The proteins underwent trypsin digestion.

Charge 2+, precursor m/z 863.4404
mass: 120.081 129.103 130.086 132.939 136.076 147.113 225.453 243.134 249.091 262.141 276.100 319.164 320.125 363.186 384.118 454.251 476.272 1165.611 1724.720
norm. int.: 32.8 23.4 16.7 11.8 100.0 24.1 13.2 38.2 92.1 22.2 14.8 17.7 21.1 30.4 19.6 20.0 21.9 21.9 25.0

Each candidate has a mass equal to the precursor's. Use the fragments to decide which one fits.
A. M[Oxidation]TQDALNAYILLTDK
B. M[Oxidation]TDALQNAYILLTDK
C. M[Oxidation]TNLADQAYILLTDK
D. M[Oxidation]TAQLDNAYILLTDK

D, peptide M[Oxidation]TAQLDNAYILLTDK. Match counts for b and y ions: 5 for A, 5 for B, 5 for C and 7 for D.

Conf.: confident
Fragment assignments: 147.113 y1+; 262.141 y2+; 363.186 y3+; 476.272 y4+; 1165.611 y10+; 249.091 b2+; 320.125 b3+; 129.103 y1-H2O+; 130.086 y1-NH3+; 136.076 imm(Y)